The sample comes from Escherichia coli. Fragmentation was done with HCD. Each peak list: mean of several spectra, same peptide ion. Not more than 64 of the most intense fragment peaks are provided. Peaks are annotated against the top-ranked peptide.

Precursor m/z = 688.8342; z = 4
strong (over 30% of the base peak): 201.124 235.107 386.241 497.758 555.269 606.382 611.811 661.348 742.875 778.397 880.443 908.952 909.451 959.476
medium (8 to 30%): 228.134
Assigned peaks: 235.107 int AY | 497.758 y8++ | 555.269 y9++ | 606.382 y4 | 611.811 y10++ | 661.348 y11++ | 742.875 y12++ | 778.397 y13++ | 880.443 y15++ | 908.952 y16++ | 909.451 y16++ isotope | 959.476 y17++
Likeliest peptide: TGVNFGAGMTGGFAYVLDESGDFRKR
Probability correct: 0.90
Modified residues: none
Formula: C121H182N34O38S
Calculated monoisotopic mass: 2751.3075 Da
Share of listed intensity explained: 86%
Backbone bonds with an ion: 10 of 25
Protein match: Glutamate synthase [NADPH] large chain (gltB, P09831)
Organism: Escherichia coli
Order taken from the database: T1-M9, G12-F13, E19-D22, F23-R26